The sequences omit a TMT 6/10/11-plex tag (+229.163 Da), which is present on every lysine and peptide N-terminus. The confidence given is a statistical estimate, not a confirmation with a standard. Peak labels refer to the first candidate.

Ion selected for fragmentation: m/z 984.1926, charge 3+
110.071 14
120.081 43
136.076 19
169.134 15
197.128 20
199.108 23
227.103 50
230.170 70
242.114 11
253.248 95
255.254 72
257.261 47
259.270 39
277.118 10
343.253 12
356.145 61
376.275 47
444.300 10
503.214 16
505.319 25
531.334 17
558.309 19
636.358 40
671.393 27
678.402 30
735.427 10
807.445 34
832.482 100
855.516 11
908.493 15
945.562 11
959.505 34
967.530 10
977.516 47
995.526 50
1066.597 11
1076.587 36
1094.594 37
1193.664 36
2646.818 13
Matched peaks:
mz,ion
832.482,y5
230.170,intact tag
356.145,internal-PEE
995.526,b7
227.103,internal-PE
977.516,b7-H2O
376.275,y1
120.081,imm(F)
636.358,y3
1094.594,b8
1193.664,b9
1076.587,b8-H2O
807.445,b5
678.402,b4
505.319,y2
199.108,internal-PE-CO
197.128,internal-VP
136.076,imm(Y)
531.334,b3
503.214,internal-PEEF
908.493,b6
169.134,internal-VP-CO
343.253,b1
945.562,y6
1066.597,a8
967.530,a7
277.118,internal-FE
735.427,y4
444.300,b2
Putative peptide: LTSFETSVVPEEFFYIPVMEK
Reliability: secure
Modified residues: only the fixed ones
Chemical formula: C134[13C]8H214N24[15N]2O39S
Theoretical neutral mass: 2949.5491 Da
Mass error: +2.3 ppm
Bonds covered: 15 of 20
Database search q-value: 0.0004
From protein: phosphoribosylformylglycinamidine synthase (KIW84_070666, A0A9D4VG90)
Location: 245-265
Precursor neutral mass: 2949.556 Da

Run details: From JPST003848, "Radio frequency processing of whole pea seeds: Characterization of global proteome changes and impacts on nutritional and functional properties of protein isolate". Sample species: Lathyrus oleraceus subsp. oleraceus. Protein digestion was performed with trypsin. Instrument used: Q Exactive.